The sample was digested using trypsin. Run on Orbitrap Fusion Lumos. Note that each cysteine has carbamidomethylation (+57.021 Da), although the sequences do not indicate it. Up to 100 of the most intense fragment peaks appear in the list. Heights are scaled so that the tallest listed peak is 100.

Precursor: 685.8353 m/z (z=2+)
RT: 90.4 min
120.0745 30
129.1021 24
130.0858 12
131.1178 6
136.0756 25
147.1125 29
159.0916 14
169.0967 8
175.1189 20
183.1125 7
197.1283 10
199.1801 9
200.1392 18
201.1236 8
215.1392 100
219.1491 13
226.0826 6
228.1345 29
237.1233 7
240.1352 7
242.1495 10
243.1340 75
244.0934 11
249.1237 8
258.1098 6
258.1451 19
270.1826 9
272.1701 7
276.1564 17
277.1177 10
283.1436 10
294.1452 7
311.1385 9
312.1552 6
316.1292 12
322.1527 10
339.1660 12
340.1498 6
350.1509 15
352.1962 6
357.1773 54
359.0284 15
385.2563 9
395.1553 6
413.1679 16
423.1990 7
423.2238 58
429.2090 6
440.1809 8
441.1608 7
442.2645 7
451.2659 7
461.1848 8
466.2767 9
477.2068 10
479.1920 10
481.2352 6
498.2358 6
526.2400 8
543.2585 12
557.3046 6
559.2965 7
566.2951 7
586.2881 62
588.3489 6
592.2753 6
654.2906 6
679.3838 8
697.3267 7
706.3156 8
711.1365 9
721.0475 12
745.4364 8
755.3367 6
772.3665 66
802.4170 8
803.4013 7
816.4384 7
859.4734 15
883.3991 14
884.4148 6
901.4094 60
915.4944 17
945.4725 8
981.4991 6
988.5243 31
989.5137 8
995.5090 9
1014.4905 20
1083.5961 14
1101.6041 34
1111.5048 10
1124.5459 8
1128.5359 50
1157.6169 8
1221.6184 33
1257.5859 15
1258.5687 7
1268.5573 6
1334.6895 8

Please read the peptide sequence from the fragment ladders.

Neutral mass 1369.656 Da (precursor m/z 685.8353, 2+).

With water plus a proton (19.018) as the starting point, the y ladder from the C-terminus reads:
y1 147.1125: +128.0947 = K
y2 276.1564: +129.0439 = E
y3 423.2238: +147.0674 = F
y4 586.2881: +163.0643 = Y
y5 772.3665: +186.0784 = W
y6 901.4094: +129.0429 = E
y7 1014.4905: +113.0811 = L/I
y8 1128.5359: +114.0454 = N
y9 1257.5859: +129.0500 = E
Spacing between the final y ion and MH+: 113.08 = L/I

b ions read from the N-terminal end; the starting point is a proton (1.007):
b2 243.1340: +242.1267 = a gap consistent with E + L/I, or K + N
b3 357.1773: +114.0433 = N

The peptide that matches is LENLEWYFEK, with a calculated mass of 1369.655 Da. Telling L from I takes more than these masses.

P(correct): 99%
Assigned peaks: {"a2": 215.1392, "b2": 243.1340, "y5": 772.3665, "y4": 586.2881, "y6": 901.4094, "y3": 423.2238, "b3": 357.1773, "y8": 1128.5359, "y1": 147.1125, "NL internal": 228.1345, "imm(Y)": 136.0756, "y1-18": 129.1021, "y7": 1014.4905, "y2-18": 258.1451, "NL-28 internal": 200.1392, "y2": 276.1564, "WY internal": 350.1509, "y9": 1257.5859, "imm(W)": 159.0916, "y6-18": 883.3991, "y1-17": 130.0858, "EW internal": 316.1292, "b3-18": 339.1660, "NLEW internal": 543.2585, "EN internal": 244.0934, "y8-17": 1111.5048, "FE internal": 277.1177, "WY-28 internal": 322.1527, "YF-28 internal": 283.1436, "EWY internal": 479.1920, "YF internal": 311.1385, "FE-28 internal": 249.1237, "EWY-18 internal": 461.1848, "YFE internal": 440.1809, "y5-17": 755.3367, "LEWY internal": 592.2753, "b3-17": 340.1498, "EN-18 internal": 226.0826}
Another precursor seems to contribute: LQEITHIYLEHLDIYR [z=3] - y1 175.1189, b2 242.1495, y3 451.2659, y4 566.2951, y6 816.4384, y7 945.4725, y9 1221.6184